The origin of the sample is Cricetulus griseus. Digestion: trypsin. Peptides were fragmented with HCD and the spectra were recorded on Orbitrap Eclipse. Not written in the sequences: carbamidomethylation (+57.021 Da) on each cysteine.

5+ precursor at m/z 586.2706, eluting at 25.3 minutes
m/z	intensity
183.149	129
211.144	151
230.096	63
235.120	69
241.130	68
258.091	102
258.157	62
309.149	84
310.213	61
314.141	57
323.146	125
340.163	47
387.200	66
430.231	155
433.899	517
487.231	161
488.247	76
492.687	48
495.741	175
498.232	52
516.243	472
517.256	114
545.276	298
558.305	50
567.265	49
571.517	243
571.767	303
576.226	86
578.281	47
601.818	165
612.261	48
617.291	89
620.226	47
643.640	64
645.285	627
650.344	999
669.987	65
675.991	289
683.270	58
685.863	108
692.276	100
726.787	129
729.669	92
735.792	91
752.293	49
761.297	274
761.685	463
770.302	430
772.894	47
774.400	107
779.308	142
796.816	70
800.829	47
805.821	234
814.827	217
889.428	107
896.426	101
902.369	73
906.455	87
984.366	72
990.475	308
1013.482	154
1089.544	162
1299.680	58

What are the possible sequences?
  TREEEPCPHSCSSAPLVTDKESPGEK (0.99)

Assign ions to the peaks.
430.23 -> y4; 774.40 -> y7 +KES; 889.43 -> y8 +D; 990.48 -> y9 +T; 495.74 -> y9++; 1089.54 -> y10 +V; 545.28 -> y10++; 601.82 -> y11++ +L; 1299.68 -> y12 +P; 650.34 -> y12++; 433.90 -> y12+++; 685.86 -> y13++ +A; 772.89 -> y15++ +SS; 896.43 -> y17++ +SC; 643.64 -> y18+++ +H; 1013.48 -> y19++ +P; 675.99 -> y19+++; 761.69 -> y21+++ +PC; 258.16 -> b2 +TR; 387.20 -> b3 +E; 516.24 -> b4 +E; 645.29 -> b5 +E; 323.15 -> b5++; 902.37 -> b7 +PC; 612.26 -> b10++ +PHS; 692.28 -> b11++ +C; 735.79 -> b12++ +S; 779.31 -> b13++ +S; 814.83 -> b14++ +A; 487.23 -> y9-NH3++; 241.13 -> b2-NH3; 498.23 -> b4-H2O; 314.14 -> b5-H2O++; 683.27 -> b11-H2O++; 726.79 -> b12-H2O++; 770.30 -> b13-H2O++; 805.82 -> b14-H2O++; 488.25 -> a4; 617.29 -> a5; 183.15 -> int(PL-CO); 211.14 -> int(PL); 230.10 -> int(PC-CO); 235.12 -> int(PH); 258.09 -> int(PC); 310.21 -> int(PLV)

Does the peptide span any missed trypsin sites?
Count: 2. Location: after R2 and K20.

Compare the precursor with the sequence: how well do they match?
The computed m/z is 586.2687; the error is therefore +3.2 ppm.

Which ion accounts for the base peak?
m/z 650.344 = y12++; the last 12 residues (PLVTDKESPGEK), charge 2+.